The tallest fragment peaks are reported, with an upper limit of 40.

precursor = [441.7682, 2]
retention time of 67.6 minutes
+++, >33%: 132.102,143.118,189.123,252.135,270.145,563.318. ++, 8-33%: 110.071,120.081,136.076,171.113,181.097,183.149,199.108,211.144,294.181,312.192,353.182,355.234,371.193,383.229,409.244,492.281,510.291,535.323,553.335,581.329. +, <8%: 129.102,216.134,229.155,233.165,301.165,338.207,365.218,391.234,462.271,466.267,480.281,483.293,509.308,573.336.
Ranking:
#1 TPLPTALGL (prob. 0.98)
Mods: none; Monoisotopic mass: 881.5222 Da; Mass error: -0.4 ppm; Matched intensity: 70%; Bond coverage: 7 of 8; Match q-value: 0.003; Taxon: Homo sapiens; Precursor neutral mass: 881.522 Da; Order not fixed by the main ion series: T1-P2
Identified fragments: 132.102 [y(1)]; 171.113 [a(2)]; 181.097 [b(2)-H2O]; 183.149 [internal-PL-CO]; 189.123 [y(2)]; 199.108 [b(2)]; 211.144 [internal-PL]; 252.135 [internal-PTA-H2O]; 270.145 [internal-PTA]; 294.181 [b(3)-H2O]; 312.192 [b(3)]; 355.234 [y(4)-H2O]; 383.229 [internal-LPTA]; 391.234 [b(4)-H2O]; 409.244 [b(4)]; 480.281 [internal-PLPTA]; 492.281 [b(5)-H2O]; 510.291 [b(5)]; 553.335 [y(6)-H2O]; 563.318 [b(6)-H2O]; 581.329 [b(6)]

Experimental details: Taxonomy: Homo sapiens. Digestion: none; peptides measured without protease treatment. The instrument used was orbitrap.